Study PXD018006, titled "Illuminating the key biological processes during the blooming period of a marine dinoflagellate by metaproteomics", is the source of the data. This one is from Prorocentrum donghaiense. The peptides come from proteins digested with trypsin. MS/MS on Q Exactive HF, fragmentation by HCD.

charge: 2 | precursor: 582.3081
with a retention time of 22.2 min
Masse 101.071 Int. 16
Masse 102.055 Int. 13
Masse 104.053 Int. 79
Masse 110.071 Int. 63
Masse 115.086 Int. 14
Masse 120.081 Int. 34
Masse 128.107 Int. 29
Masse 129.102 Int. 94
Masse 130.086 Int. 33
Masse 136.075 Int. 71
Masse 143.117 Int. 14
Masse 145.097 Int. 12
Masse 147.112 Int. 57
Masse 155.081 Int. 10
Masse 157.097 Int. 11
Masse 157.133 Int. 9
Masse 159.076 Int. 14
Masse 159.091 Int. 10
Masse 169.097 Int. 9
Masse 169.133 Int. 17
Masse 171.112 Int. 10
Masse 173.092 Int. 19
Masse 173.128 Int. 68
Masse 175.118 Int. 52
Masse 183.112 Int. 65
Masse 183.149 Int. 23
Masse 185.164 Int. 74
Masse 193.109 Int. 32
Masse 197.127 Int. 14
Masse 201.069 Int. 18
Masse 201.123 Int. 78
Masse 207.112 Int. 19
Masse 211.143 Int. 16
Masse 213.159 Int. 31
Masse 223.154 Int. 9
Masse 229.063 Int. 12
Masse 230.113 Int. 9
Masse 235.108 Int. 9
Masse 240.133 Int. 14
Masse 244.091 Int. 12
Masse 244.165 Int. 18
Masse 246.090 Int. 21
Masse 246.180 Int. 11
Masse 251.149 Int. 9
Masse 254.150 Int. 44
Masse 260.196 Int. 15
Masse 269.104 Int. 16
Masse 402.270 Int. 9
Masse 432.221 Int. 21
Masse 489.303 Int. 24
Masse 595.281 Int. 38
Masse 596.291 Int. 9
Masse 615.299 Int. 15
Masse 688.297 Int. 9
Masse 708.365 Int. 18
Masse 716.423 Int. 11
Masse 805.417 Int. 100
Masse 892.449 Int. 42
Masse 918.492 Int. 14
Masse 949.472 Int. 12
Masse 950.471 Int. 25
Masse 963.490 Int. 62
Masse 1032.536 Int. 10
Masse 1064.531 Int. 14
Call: VTASPLYAGER - very high
PTMs: none
Calculated monoisotopic mass: 1162.5982 Da
Error: +2.9 ppm
Explained intensity: 40%
Source protein: Plastid lipid-associated protein/fibrillin conserved domain-containing protein (PCOR1329_LOCUS38455, A0ABN9TFF3)
Protein positions: 232-242
Precursor neutral mass: 1162.602 Da
Stretches of unproven order: A8-E10
Annotated peaks:
102.06  imm E
136.08  imm Y
173.13  a_2
175.12  y_1
183.11  b_2-H2O
201.12  b_2
244.17  a_3
254.15  b_3-H2O
432.22  y_4
595.28  y_5
708.37  y_6
805.42  y_7
892.45  y_8
963.49  y_9
1064.53  y_10